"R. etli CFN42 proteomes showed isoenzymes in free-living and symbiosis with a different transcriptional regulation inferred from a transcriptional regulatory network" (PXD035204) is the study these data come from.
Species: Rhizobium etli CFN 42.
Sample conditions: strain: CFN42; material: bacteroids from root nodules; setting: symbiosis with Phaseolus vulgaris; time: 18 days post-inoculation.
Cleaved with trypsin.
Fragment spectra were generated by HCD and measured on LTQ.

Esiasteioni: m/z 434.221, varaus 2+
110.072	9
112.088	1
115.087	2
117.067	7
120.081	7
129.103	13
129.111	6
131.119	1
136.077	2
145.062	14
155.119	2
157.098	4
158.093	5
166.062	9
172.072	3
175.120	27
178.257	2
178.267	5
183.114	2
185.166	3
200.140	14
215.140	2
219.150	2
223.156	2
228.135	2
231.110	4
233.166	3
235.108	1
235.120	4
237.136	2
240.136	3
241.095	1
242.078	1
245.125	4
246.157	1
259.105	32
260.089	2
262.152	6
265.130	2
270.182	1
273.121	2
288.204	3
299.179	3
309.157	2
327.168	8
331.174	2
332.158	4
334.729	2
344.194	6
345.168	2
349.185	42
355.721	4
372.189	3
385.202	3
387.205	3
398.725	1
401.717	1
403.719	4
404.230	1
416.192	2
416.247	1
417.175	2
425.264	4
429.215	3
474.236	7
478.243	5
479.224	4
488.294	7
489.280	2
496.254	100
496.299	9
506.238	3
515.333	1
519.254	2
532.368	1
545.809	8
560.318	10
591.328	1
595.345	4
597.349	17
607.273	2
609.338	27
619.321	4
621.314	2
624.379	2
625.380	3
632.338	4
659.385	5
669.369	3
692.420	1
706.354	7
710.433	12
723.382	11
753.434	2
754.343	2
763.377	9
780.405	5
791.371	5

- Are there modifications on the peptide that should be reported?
  Negative.

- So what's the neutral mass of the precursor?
  Result 866.427 Da; calc: (m/z − 1.00728) × 2.

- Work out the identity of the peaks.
  496.254 -> y4+; 349.185 -> y3+; 259.105 -> b3+; 609.338 -> y5+; 175.120 -> y1+; 145.062 -> b2+; 200.140 -> int(NI-CO); 723.382 -> y6+; 763.377 -> y7-NH3+; 706.354 -> y6-NH3+; 120.081 -> immonium F; 117.067 -> a2+; 344.194 -> a4+; 262.152 -> y2+; 780.405 -> y7+; 478.243 -> y4-H2O+; 158.093 -> y1-NH3+; 245.125 -> y2-NH3+; 332.158 -> y3-NH3+; 231.110 -> a3+; 479.224 -> y4-NH3+; 372.189 -> b4+; 172.072 -> int(GN); 228.135 -> int(NI); 331.174 -> y3-H2O+; 519.254 -> b5+; 112.088 -> immonium R-NH3; 235.108 -> int(FS); 242.078 -> b3-NH3+; 591.328 -> y5-H2O+; 241.095 -> b3-H2O+

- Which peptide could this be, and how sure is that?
  SGNIFSSR
Probability correct: 0.99
Further peaks fit a co-eluting peptide: GVLTAHLR, charge 2, m/z 433.77; its peaks: 157.098 -> b2+; 270.182 -> b3+; 288.204 -> y2+; 425.264 -> y3+; 496.299 -> y4+; 597.349 -> y5+; 710.433 -> y6+